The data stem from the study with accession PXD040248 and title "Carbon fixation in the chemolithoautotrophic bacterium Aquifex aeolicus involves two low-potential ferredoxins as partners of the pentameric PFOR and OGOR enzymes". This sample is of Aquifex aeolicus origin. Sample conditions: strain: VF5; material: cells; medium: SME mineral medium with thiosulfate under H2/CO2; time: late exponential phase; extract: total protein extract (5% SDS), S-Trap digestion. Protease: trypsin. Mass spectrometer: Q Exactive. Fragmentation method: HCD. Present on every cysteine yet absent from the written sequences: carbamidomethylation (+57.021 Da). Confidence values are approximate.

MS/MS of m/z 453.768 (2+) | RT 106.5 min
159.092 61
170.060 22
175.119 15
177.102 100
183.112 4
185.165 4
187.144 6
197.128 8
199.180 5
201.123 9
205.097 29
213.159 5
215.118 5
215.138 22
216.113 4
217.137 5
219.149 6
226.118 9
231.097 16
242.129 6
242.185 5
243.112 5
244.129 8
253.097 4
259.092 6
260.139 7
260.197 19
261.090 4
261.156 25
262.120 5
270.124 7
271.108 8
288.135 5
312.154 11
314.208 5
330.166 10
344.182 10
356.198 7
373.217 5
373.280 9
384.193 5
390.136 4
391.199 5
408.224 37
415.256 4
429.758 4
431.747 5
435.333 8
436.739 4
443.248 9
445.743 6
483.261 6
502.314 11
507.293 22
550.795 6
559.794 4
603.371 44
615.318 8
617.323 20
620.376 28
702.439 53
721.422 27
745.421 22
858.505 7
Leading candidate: GFVTEILK
Conf.: high, 99%
Bonds covered: 4 of 7
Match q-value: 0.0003
Organism: Aquifex aeolicus
Neutral mass: 905.521 Da
Residues whose order the peaks leave open: G1-F2, T4-E5, L7-K8
Labelled peaks:
a2 177.102
b2 205.097
y2-H2O 242.185
y2 260.197
int. VTE-H2O 312.154
int. VTE 330.166
int. TEI 344.182
y3 373.280
int. VTEI 443.248
y5 603.371
y6 702.439